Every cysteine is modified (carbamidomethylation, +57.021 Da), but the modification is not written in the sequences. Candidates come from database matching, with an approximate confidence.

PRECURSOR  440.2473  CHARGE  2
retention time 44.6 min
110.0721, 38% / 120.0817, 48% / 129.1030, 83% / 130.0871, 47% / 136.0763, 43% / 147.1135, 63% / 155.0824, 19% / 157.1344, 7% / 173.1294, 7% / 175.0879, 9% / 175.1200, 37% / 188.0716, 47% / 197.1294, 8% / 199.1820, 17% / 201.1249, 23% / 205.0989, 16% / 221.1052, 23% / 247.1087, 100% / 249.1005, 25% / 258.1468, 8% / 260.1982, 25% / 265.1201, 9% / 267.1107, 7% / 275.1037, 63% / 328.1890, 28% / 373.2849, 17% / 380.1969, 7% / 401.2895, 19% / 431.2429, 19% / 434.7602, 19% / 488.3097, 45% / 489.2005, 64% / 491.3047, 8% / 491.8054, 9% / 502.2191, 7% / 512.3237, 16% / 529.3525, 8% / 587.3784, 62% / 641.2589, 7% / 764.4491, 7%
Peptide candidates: {"[Acetyl]-SYVDLLK": "high"}
Matched intensity: 51%
Bonds covered: 5 of 6
Organism: Homo sapiens
Neutral mass: 878.480 Da
Order taken from the database: S1-Y2
Ions assigned:
110.0721, 38% ? / 120.0817, 48% ? / 129.1030, 83% y(1)-18 / 130.0871, 47% y(1)-17 / 136.0763, 43% imm(Y) / 147.1135, 63% y(1) / 155.0824, 19% ? / 157.1344, 7% ? / 173.1294, 7% ? / 175.0879, 9% ? / 175.1200, 37% ? / 188.0716, 47% ? / 197.1294, 8% ? / 199.1820, 17% ? / 201.1249, 23% ? / 205.0989, 16% ? / 221.1052, 23% ? / 247.1087, 100% ? / 249.1005, 25% ? / 258.1468, 8% ? / 260.1982, 25% y(2) / 265.1201, 9% a(2) / 267.1107, 7% ? / 275.1037, 63% b(2)-18 / 328.1890, 28% int VDL / 373.2849, 17% y(3) / 380.1969, 7% ? / 401.2895, 19% ? / 431.2429, 19% prec-18^2+ / 434.7602, 19% ? / 488.3097, 45% y(4) / 489.2005, 64% b(4)-18 / 491.3047, 8% ? / 491.8054, 9% ? / 502.2191, 7% ? / 512.3237, 16% ? / 529.3525, 8% ? / 587.3784, 62% y(5) / 641.2589, 7% ? / 764.4491, 7% ?

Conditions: The sample was taken from Homo sapiens. The sample was digested using trypsin. How were the ions fragmented? By HCD.